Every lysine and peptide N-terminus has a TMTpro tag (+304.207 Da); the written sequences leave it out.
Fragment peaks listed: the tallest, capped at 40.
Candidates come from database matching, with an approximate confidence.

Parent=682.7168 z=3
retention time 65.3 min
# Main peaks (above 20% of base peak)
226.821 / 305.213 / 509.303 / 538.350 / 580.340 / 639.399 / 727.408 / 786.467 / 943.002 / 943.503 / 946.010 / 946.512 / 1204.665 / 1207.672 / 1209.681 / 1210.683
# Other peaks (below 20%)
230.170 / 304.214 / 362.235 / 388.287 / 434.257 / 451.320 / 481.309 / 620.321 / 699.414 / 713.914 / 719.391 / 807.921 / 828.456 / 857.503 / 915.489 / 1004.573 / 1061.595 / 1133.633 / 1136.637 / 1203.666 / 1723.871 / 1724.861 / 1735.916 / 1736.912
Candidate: EADVLSYEIDRK (highly likely, 90%)
Intensity explained: 11%
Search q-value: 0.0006
Annotated peaks: 304.214 is y2++; 305.213 is whole tag; 434.257 is b1; 451.320 is y1; 620.321 is b3; 713.914 is y9++; 719.391 is b4
Further peaks fit a co-eluting peptide: GFAFTSK (2+, m/z 683.40): 509.303 is b2; 538.350 is y2; 580.340 is b3; 639.399 is y3; 727.408 is b4; 786.467 is y4; 828.456 is b5; 857.503 is y5; 915.489 is b6; 1004.573 is y6

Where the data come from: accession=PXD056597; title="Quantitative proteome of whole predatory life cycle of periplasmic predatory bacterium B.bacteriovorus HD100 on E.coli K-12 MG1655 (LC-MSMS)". Organism(s): Bdellovibrio bacteriovorus HD100. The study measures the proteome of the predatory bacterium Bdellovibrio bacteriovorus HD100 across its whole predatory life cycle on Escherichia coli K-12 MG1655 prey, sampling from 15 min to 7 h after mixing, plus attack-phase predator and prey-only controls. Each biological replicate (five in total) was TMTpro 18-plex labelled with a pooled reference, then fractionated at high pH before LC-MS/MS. Sample details: strain: HD100 and K-12 MG1655; material: cell pellet; genotype: wild type; medium: Ca/HEPES buffer. Digestion was done with trypsin. Instrument | Orbitrap Fusion Lumos.